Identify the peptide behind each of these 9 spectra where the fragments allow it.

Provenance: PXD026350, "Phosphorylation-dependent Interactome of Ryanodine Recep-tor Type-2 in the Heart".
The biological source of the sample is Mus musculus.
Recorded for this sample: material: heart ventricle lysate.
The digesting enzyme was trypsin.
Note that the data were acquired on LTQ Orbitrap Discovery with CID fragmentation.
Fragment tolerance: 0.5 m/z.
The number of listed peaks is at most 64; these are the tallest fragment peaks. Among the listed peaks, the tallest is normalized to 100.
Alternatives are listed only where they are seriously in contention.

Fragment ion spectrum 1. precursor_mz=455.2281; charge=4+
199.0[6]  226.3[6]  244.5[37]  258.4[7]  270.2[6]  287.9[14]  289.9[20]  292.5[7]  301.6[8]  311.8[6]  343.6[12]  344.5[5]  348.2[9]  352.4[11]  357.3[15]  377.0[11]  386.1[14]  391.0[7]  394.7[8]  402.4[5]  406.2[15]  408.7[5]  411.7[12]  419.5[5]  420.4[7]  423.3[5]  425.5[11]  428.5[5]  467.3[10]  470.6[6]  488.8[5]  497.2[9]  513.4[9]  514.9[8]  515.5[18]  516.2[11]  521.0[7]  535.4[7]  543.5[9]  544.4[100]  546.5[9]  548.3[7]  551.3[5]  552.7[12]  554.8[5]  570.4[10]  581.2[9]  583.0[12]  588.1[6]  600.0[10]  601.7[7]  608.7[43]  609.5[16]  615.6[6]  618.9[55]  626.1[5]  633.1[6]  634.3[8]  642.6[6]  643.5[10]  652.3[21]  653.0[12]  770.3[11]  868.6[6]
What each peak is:
y9(2+): 544.4
y10(2+): 608.7
y11(2+) or y5-NH3: 652.3
y6: 770.3
b5-H2O: 497.2
y4-NH3: 581.2
b8(2+): 394.7
b6(2+): 301.6
b4: 402.4
Top candidate: ASRSLSEGYPTAQH(cam)EK
Estimated confidence: weak
Could also be: ASRSLSEGYPTAQHE(cam)K, very weak
Observed mass: 1816.883 Da

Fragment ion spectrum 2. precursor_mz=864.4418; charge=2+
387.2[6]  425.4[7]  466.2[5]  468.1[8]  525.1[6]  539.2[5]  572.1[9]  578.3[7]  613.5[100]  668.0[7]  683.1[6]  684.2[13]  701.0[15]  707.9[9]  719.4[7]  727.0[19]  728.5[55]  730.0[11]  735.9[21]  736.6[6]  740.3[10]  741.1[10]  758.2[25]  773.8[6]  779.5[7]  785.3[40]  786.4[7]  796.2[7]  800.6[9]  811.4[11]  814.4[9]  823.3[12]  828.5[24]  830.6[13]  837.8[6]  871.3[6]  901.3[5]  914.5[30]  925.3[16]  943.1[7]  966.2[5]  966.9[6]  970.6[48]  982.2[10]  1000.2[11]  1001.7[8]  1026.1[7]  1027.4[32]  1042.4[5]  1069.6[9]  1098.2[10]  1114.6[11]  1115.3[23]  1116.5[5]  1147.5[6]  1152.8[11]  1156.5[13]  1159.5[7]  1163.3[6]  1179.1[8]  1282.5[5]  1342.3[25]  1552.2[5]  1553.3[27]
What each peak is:
y5: 613.5
y6: 728.5
y8: 970.6
y11: 1342.3
b6: 758.2
b9: 1115.3
y12(2+): 735.9
y12-H2O(2+): 727.0
y10: 1156.5
b8: 1000.2
b8-H2O: 982.2
b6-H2O: 740.3
b4: 572.1
y9: 1069.6
b7: 871.3
y3: 387.2
b9 M+1: 1116.5
Top candidate: WAQE(cam)SVIEDPELVR
Estimated confidence: weak
Could also be: (cam)-WAQESVIEDPELVR, very weak
Observed mass: 1726.869 Da

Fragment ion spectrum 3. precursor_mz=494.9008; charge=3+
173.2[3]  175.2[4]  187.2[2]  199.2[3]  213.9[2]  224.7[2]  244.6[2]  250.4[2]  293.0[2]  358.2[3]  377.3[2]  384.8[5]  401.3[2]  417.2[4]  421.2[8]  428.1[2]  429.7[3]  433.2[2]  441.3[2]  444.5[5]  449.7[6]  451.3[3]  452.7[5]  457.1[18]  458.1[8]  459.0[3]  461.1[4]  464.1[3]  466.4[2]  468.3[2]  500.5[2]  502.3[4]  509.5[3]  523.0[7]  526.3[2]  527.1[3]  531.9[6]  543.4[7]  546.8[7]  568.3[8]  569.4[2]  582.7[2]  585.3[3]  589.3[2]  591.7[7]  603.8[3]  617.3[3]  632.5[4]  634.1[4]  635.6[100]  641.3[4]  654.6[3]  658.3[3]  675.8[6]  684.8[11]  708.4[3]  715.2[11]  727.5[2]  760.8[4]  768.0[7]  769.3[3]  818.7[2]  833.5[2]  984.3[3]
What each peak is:
y10(2+): 635.6
y11(3+): 457.1
y11(2+): 684.8
y5: 715.2
y4: 568.3
y3: 421.2
y1: 175.2
b3: 213.9
y4 M+1: 569.4
Top candidate: GGVSDH(cam)SAFM(ox)FVR
Estimated confidence: weak
Could also be: GGVSD(cam)HSAFM(ox)FVR, very weak
Observed mass: 1481.681 Da

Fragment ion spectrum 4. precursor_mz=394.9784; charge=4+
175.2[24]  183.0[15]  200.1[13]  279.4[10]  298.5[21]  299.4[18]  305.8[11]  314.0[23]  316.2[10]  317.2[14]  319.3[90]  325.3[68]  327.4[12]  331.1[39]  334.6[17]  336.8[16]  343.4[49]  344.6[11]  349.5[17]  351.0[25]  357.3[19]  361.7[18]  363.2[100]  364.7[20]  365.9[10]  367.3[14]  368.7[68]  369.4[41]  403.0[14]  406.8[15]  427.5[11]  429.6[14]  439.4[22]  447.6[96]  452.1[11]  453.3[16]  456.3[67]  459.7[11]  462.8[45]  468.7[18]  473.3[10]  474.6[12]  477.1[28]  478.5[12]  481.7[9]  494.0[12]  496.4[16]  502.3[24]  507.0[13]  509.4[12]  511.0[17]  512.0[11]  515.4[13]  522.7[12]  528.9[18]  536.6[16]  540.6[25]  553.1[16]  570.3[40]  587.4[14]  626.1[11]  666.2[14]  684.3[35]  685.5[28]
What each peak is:
y7(2+): 447.6
b3: 456.3
y5(2+): 343.4
b4: 570.3
y2: 331.1
b5: 684.3
y5: 685.5
y1: 175.2
b8(2+): 511.0
y10(2+): 626.1
Top candidate: (cam)-RLENNHAQLLRR
Estimated confidence: weak
Could also be: RLE(cam)NNHAQLLRR, very weak
Observed mass: 1575.884 Da

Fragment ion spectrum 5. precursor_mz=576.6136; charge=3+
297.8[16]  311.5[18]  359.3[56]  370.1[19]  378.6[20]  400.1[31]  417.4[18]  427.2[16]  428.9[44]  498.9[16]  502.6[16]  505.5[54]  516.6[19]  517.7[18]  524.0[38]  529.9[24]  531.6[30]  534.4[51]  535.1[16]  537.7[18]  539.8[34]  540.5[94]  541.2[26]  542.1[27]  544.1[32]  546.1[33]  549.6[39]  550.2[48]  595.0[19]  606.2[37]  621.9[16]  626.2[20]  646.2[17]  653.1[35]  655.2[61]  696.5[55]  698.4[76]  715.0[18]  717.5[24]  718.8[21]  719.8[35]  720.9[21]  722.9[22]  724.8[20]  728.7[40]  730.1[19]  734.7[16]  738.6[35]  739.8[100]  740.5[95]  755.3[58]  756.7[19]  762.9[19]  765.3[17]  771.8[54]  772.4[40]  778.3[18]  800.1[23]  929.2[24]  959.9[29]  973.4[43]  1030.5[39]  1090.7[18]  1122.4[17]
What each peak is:
y6: 698.4
y11(2+): 655.2
y3: 359.3
y13(2+): 771.8
y12(2+): 728.7
b8: 1030.5
b5: 606.2
y7(2+): 400.1
b7: 929.2
b12-H2O(2+): 724.8
Top candidate: (cam)-KSM(ox)SVYC(cam)TPNKPSR
Estimated confidence: very weak
Could also be: K(cam)SM(ox)SVYC(cam)TPNKPSR, very weak
Observed mass: 1726.819 Da

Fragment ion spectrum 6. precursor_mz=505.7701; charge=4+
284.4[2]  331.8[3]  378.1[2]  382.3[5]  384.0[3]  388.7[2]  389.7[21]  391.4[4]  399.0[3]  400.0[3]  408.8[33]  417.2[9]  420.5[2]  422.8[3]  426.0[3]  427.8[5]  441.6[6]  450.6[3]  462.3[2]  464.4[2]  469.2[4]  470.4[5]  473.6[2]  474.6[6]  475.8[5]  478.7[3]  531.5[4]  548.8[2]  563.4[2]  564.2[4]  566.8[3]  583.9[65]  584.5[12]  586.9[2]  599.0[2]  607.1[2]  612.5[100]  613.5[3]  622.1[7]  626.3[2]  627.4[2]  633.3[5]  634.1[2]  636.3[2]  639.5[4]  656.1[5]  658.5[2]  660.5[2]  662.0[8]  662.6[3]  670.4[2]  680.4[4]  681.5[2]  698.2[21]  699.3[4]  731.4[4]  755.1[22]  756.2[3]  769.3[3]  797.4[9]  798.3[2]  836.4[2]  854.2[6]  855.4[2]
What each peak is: nothing assigned
Top candidate: not identified
Observed mass: 2019.051 Da

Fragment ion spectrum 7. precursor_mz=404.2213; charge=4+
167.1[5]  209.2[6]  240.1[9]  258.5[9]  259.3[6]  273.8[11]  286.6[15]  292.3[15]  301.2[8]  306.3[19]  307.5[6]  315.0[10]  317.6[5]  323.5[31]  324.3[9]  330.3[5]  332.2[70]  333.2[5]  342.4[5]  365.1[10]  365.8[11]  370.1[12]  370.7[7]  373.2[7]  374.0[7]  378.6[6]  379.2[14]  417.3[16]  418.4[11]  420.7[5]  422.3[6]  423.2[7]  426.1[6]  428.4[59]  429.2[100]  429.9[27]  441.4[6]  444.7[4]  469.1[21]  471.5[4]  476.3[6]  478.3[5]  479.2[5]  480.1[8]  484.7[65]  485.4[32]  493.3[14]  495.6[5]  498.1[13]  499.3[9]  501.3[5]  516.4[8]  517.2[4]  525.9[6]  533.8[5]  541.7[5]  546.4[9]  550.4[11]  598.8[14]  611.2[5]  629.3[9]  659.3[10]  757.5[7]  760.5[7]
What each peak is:
b3 or y8(2+): 429.2
b2: 332.2
y4: 417.3
y8(3+): 286.6
y9(2+) or y13(3+): 493.3
b6(2+): 379.2
y5(2+): 273.8
y6: 659.3
y5: 546.4
b5: 629.3
b4: 516.4
y7: 760.5
b6: 757.5
b8(2+): 478.3
Top candidate: HH(cam)PSIQPTLEGGKR
Estimated confidence: very weak
Could also be: (cam)-HHPSIQPTLEGGKR, very weak; H(cam)HPSIQPTLEGGKR, very weak
Observed mass: 1612.856 Da

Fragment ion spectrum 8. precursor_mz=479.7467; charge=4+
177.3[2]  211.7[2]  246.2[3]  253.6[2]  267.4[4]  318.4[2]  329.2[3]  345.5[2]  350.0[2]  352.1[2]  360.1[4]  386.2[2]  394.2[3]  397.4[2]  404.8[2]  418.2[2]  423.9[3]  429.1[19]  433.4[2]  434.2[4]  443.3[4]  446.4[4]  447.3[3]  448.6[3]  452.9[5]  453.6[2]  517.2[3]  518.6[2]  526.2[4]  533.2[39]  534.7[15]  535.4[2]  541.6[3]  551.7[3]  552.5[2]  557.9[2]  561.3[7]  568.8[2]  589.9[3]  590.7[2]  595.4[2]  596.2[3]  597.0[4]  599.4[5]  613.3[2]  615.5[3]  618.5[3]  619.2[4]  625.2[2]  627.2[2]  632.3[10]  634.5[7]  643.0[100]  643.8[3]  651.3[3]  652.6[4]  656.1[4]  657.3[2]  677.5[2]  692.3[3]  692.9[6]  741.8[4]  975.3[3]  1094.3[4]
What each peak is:
y11(2+): 643.0
b5: 533.2
y11(3+) or y4-NH3: 429.1
y9(2+): 534.7
b6: 632.3
y10(2+): 599.4
b4: 434.2
y4: 446.4
y13(2+): 741.8
y2: 246.2
Top candidate: KAAM(diox)VVSEEDHLKAEAR
Estimated confidence: moderate
Observed mass: 1914.958 Da

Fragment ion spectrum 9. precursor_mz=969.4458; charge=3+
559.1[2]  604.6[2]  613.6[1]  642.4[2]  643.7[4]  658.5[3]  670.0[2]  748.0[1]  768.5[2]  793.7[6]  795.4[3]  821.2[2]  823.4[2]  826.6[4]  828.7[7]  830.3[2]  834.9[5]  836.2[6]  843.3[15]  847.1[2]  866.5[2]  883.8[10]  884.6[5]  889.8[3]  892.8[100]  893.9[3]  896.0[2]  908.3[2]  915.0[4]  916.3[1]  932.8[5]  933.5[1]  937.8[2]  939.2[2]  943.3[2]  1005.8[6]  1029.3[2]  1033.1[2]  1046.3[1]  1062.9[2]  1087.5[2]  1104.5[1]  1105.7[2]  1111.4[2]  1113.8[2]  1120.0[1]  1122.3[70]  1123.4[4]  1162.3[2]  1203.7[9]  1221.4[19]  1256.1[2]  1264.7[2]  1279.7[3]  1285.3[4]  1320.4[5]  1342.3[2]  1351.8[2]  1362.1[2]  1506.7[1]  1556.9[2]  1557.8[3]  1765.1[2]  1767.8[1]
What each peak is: nothing assigned
Top candidate: unidentified
Observed mass: 2905.316 Da